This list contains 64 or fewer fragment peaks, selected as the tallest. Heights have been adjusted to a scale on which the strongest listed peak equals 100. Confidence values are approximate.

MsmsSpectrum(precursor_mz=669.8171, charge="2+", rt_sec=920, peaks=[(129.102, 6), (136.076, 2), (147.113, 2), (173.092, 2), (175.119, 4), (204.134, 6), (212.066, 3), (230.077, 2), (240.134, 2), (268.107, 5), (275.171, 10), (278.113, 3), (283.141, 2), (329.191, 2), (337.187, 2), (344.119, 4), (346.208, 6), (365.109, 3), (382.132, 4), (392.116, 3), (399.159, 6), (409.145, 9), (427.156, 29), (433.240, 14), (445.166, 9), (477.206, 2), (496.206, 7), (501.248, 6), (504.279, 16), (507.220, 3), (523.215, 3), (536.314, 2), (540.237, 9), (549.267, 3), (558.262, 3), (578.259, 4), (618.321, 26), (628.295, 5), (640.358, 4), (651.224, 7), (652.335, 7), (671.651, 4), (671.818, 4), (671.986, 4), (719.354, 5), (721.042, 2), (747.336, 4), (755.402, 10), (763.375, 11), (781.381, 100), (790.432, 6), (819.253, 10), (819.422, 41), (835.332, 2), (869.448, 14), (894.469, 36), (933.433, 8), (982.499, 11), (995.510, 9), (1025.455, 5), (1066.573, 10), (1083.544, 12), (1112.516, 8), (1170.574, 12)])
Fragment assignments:
147.113 → y1
204.134 → y2
275.171 → y3
346.208 → y4
433.240 → y5
504.279 → y6
618.321 → y7
781.381 → y8
894.469 → y9
995.510 → y10
230.077 → b2
344.119 → b3
445.166 → b4
129.102 → y1-H2O
763.375 → y8-H2O
212.066 → b2-H2O
427.156 → b4-H2O
540.237 → b5-H2O
278.113 → int(YN)
136.076 → Imm-Y
Suggested sequence: (fo)-SNNTIYNASAAGK
Est. probability: 0.90
PTMs: formylation on the N-terminus
Formula: C55H87N17O22
Theoretical neutral mass: 1337.6212 Da
Error: -1.1 ppm
Share of listed intensity explained: 53%
Bonds covered: 11 of 12
Taxon: Chlamydomonas reinhardtii
Stretches of unproven order: S1-N2

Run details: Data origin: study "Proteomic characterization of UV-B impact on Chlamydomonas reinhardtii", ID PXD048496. Organism: Chlamydomonas reinhardtii. Protease for the digest: trypsin. MS/MS acquired on Q Exactive HF.